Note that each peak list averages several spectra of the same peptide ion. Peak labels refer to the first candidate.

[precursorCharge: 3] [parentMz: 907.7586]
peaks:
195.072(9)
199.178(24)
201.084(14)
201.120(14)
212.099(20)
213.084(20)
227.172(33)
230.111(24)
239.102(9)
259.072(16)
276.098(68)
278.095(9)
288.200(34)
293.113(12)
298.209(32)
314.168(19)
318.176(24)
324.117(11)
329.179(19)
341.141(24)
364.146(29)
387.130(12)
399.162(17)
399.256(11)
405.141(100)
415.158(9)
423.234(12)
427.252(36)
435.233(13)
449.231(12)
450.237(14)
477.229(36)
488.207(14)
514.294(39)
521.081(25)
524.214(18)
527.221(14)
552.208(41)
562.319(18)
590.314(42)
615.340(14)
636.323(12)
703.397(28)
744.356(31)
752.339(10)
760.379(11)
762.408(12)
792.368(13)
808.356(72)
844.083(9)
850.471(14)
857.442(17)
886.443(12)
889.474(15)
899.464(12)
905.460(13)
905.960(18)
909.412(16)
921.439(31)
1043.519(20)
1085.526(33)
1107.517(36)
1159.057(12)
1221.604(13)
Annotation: y3 +GNK 318.176 | y5 +PV 514.294 | y6 +T 615.340 | y7 +F 762.408 | y8 +H 899.464 | y8(2+) 450.237 | y12(2+) 636.323 | y17(2+) 886.443 | y20(2+) +PDW 1085.526 | y21(2+) +F 1159.057 | b2 +M[+15.9949]Q 276.098 | b3 +E 405.141 | b4 +F 552.208 | b2-CH4SO 212.099 | b2-NH3 259.072 | b3-CH4SO 341.141 | b3-H2O 387.130 | b4-CH4SO 488.207 | a4 524.214 | internal PDW 399.162 | internal PDWQ 527.221
Candidate: M[+15.9949]QEFPDWQTSALSDGLHFTPVGNK (prob. 90%)
PTMs: oxidation on M1; Bond coverage: 10 of 23

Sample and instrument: The sample was taken from Zea mays. Fragmentation method: CID.